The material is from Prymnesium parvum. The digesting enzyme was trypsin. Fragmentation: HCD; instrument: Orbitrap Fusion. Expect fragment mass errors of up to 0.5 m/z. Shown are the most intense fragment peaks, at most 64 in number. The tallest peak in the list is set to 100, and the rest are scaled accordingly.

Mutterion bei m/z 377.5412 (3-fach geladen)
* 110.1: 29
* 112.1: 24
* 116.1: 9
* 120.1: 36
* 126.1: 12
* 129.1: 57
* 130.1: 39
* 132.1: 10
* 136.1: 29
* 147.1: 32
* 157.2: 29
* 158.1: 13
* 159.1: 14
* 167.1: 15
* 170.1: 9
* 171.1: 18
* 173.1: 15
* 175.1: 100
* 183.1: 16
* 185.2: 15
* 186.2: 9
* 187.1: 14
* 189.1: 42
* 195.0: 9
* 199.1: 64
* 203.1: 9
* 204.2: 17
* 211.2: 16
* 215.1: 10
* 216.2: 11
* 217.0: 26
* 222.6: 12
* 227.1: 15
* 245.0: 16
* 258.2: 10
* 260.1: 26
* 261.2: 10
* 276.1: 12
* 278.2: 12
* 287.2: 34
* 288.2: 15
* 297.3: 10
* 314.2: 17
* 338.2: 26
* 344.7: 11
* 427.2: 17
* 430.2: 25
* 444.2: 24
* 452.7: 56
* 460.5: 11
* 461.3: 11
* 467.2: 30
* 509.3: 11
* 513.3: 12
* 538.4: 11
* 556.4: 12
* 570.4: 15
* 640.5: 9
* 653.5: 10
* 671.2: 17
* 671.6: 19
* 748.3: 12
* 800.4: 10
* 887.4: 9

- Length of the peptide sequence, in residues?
  A total of 9 residues.

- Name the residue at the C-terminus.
  R = arginine.

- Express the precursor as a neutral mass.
  By the relation M = (m/z − 1.00728) × 3, M is 1129.602 Da.

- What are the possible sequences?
  LISEDEIRR [very high]

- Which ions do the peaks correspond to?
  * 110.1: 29 ?
* 112.1: 24 ?
* 116.1: 9 ?
* 120.1: 36 ?
* 126.1: 12 ?
* 129.1: 57 ?
* 130.1: 39 ?
* 132.1: 10 ?
* 136.1: 29 ?
* 147.1: 32 ?
* 157.2: 29 ?
* 158.1: 13 ?
* 159.1: 14 ?
* 167.1: 15 ?
* 170.1: 9 ?
* 171.1: 18 ?
* 173.1: 15 ?
* 175.1: 100 y1
* 183.1: 16 ?
* 185.2: 15 ?
* 186.2: 9 ?
* 187.1: 14 ?
* 189.1: 42 ?
* 195.0: 9 ?
* 199.1: 64 a2
* 203.1: 9 ?
* 204.2: 17 ?
* 211.2: 16 ?
* 215.1: 10 ?
* 216.2: 11 ?
* 217.0: 26 ?
* 222.6: 12 ?
* 227.1: 15 b2
* 245.0: 16 ?
* 258.2: 10 ?
* 260.1: 26 ?
* 261.2: 10 ?
* 276.1: 12 ?
* 278.2: 12 ?
* 287.2: 34 y4^2
* 288.2: 15 ?
* 297.3: 10 ?
* 314.2: 17 b3
* 338.2: 26 ?
* 344.7: 11 ?
* 427.2: 17 y3-NH3
* 430.2: 25 ?
* 444.2: 24 y3
* 452.7: 56 y7^2
* 460.5: 11 ?
* 461.3: 11 ?
* 467.2: 30 ?
* 509.3: 11 y8^2
* 513.3: 12 ?
* 538.4: 11 ?
* 556.4: 12 ?
* 570.4: 15 ?
* 640.5: 9 ?
* 653.5: 10 ?
* 671.2: 17 ?
* 671.6: 19 ?
* 748.3: 12 ?
* 800.4: 10 b7
* 887.4: 9 ?